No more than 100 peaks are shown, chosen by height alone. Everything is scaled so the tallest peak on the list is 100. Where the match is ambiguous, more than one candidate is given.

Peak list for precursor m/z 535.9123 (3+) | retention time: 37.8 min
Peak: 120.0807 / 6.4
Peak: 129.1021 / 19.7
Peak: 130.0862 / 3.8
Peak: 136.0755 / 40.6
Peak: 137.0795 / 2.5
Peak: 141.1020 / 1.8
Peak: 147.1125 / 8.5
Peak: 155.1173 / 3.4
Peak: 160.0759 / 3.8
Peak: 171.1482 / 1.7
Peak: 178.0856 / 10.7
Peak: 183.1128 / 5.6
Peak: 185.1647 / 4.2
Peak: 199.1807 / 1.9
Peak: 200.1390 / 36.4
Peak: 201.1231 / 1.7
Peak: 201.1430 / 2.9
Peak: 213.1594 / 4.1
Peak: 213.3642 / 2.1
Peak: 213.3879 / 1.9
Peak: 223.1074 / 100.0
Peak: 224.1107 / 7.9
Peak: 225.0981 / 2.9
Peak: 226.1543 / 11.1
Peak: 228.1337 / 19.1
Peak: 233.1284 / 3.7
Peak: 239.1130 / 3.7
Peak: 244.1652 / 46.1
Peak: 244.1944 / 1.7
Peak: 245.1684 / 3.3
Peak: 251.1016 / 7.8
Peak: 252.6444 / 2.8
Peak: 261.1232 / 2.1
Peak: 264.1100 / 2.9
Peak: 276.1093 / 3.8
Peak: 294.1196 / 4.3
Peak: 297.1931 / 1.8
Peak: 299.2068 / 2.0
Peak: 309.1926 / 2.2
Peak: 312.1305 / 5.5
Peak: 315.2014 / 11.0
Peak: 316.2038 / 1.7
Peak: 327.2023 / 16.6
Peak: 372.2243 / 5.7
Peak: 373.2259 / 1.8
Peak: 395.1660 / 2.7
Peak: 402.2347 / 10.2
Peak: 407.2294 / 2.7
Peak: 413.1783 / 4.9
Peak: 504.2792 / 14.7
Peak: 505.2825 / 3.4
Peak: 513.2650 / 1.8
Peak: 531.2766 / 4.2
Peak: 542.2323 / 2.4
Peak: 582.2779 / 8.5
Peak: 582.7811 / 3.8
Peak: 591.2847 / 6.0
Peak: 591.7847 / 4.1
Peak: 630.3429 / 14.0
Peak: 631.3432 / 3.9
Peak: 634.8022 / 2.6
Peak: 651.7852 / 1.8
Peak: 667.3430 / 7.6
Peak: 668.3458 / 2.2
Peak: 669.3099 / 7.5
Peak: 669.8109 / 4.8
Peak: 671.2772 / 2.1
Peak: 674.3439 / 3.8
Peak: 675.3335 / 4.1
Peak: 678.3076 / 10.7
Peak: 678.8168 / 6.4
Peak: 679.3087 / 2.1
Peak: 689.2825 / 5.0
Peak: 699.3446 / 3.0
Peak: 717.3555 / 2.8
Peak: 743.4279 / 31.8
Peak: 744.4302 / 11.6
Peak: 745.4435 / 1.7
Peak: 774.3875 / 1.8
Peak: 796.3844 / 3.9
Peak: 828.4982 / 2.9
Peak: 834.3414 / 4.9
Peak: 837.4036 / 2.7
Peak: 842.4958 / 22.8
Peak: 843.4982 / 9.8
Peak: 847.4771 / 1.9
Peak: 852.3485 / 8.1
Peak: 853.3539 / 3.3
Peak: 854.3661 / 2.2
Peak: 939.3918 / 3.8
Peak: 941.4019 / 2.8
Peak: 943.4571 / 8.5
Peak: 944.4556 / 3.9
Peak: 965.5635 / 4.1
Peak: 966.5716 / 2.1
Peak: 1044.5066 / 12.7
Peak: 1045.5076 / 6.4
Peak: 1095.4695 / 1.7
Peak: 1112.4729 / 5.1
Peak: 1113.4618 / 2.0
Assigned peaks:
mz,ion
147.1125,y(1) +K
244.1652,y(2) +P
407.2294,y(3) +Y
504.2792,y(4) +P
252.6444,y(4)^2
667.3430,y(5) +Y
796.3844,y(6) +E
943.4571,y(7) +F
1044.5066,y(8) +T
591.2847,y(9)^2 +H
634.8022,y(10)^2 +S
678.3076,y(11)^2 +S
251.1016,b(2) +SY
939.3918,b(8)
129.1021,y(1)-18
130.0862,y(1)-17
226.1543,y(2)-18
582.2779,y(9)-18^2
669.3099,y(11)-18^2
223.1074,a(2)
225.0981,internal SH
233.1284,internal YP-28
239.1130,internal HT
261.1232,internal YP
294.1196,internal SSH-18
312.1305,internal SSH
413.1783,internal SSHT
120.0807,imm(F)
136.0755,imm(Y)
137.0795,imm(Y) 13C
224.1107,a(2) 13C
245.1684,y(2) 13C
505.2825,y(4) 13C
582.7811,y(9)-18^2 13C
591.7847,y(9)^2 13C
668.3458,y(5) 13C
669.8109,y(11)-18^2 13C
944.4556,y(7) 13C
1045.5076,y(8) 13C
Possible peptides:
1. SYSSHTFEYPYPK | 99%
Modified residues: none
Elemental formula: C76H100N16O23
Calculated monoisotopic mass: 1604.7147 Da
Mass error: +0.2 ppm
Matched intensity: 54%
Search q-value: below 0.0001

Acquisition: The sample under study is from Maribacter sp. MAR_2009_72. Conditions of this sample: strain: MAR_2009_72 (DSM 29384); material: cells; medium: HaHa_100V with 0.3 g/L casamino acids; treatment: galactose; dose: 2 g/L; time: harvest at OD600 0.25. Proteolysis was carried out with trypsin. Measured on Q Exactive HF (HCD).